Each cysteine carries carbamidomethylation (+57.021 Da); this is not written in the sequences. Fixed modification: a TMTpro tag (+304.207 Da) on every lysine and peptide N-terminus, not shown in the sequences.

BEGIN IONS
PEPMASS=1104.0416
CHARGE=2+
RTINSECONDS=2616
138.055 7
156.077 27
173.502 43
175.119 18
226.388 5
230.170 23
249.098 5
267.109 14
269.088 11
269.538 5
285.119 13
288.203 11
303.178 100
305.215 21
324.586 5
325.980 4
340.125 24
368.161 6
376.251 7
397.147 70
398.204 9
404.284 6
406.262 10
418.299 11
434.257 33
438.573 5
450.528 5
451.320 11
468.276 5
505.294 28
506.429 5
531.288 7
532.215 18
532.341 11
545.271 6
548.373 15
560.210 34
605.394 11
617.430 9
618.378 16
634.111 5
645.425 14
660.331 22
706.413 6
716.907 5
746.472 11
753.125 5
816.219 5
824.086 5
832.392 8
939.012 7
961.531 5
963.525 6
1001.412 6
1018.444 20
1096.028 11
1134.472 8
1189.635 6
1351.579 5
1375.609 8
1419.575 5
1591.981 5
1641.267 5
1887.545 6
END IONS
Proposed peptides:
1) EALSQQLDNEDELDQR - very strong, 99%
Modifications: only the fixed ones; Formula: C84[13C]7H148N24[15N]2O37; Error: +0.6 ppm; Intensity explained: 34%; Bonds covered: 9 of 15; Source protein: ADP-ribosylation factor like GTPase 13B (Arl13b, M0RDU9); Location: 329-344; Measured neutral mass: 2206.069 Da; Order not fixed by the main ion series: S4-Q6, L7-D8, N9-D11, L13-D14
Identified fragments: 175.119 [y1+] | 303.178 [y2+] | 305.215 [cleaved tag] | 406.262 [a1+] | 434.257 [b1+] | 505.294 [b2+] | 531.288 [y4+] | 618.378 [b3+] | 660.331 [y5+] | 961.531 [b6+] | 1001.412 [y8-NH3+] | 1018.444 [y8+] | 1189.635 [b8+]

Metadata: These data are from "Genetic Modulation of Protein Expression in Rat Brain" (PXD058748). Material from Rattus norvegicus was analysed. Sample conditions: material: whole brain. The proteins were cleaved with trypsin. Mass spectrometer: Orbitrap Fusion. Fragmentation method: HCD.